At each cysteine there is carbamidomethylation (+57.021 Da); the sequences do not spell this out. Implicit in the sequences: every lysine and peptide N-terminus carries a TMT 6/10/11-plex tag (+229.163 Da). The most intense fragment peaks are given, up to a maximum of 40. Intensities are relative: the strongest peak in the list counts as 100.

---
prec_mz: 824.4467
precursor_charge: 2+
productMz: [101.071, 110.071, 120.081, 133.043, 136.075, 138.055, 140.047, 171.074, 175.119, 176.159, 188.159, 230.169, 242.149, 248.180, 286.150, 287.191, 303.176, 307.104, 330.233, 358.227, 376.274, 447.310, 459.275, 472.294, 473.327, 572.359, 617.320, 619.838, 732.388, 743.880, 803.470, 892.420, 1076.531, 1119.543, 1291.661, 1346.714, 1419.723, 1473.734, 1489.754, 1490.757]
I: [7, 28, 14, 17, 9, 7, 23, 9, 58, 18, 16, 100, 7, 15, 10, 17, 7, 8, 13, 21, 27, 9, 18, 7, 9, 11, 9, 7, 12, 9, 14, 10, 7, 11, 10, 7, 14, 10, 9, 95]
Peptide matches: {"GATICCLNLLQR": "almost certain"}
Formula: C66[13C]4H123N20[15N]O20S2
Intensity explained: 45%
Bond coverage: 9 of 11
Protein: Uncharacterized protein (NEMVEDRAFT_v1g221185, A7T238)
Protein's organism: Nematostella vectensis
Stretches of unproven order: L7-N8
Ions assigned:
* 101.071 = Imm-Q
* 133.043 = Imm-C(cam)
* 175.119 = y1
* 230.169 = whole tag
* 286.150 = y2-NH3
* 287.191 = b1
* 303.176 = y2
* 330.233 = a2
* 358.227 = b2
* 459.275 = b3
* 572.359 = b4
* 732.388 = b5
* 892.420 = b6
* 1076.531 = y8
* 1119.543 = b8

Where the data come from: The sample analysed here came from Nematostella vectensis. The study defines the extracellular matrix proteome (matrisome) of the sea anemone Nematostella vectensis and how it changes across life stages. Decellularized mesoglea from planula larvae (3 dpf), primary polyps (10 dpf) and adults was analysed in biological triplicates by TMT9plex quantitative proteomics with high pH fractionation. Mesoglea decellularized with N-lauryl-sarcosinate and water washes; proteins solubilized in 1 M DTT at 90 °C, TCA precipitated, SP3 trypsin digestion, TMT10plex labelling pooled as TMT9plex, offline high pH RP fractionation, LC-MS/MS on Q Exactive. Sample conditions: material: decellularized mesoglea (extracellular matrix). Cleavage enzyme: trypsin. The spectra were recorded on Q Exactive.